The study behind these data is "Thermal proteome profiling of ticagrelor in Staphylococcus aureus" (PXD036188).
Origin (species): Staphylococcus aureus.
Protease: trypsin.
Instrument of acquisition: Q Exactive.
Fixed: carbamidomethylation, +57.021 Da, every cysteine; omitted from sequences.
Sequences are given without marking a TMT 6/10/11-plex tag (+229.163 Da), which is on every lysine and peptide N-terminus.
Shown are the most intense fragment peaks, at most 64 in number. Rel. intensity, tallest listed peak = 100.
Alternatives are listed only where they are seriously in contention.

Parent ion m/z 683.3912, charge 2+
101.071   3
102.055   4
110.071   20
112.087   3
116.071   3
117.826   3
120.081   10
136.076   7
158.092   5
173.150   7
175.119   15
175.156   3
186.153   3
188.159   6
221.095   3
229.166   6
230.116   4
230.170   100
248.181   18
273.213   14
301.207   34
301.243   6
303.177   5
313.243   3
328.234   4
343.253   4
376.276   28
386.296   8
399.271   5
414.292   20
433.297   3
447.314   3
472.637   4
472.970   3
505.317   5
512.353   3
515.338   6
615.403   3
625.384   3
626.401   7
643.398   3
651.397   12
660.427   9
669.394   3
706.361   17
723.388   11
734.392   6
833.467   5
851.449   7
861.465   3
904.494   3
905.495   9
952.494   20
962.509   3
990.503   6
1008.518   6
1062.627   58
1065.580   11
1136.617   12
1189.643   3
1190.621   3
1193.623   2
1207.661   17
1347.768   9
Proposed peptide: AITQW[Dioxidation]EK (90%)
Mods: dioxidation on W5
Molecular formula: C56[13C]8H102N12[15N]2O18
Calculated monoisotopic mass: 1364.7706 Da
Precursor mass error: -2.0 ppm
Share of listed intensity explained: 50%
Bonds covered: 6 of 6
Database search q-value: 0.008
Order not shown by the fragments: none
Peak identities:
immonium Q 101.071
immonium E 102.055
cleaved tag 230.170
a1 273.213
b1 301.207
y1 376.276
a2 386.296
b2 414.292
y2 505.317
b3 515.338
a4 615.403
b4-18 625.384
b4 643.398
y3-17 706.361
y3 723.388
a5 833.467
y4 851.449
b5 861.465
y5 952.494
a6 962.509
b6 990.503
y6 1065.580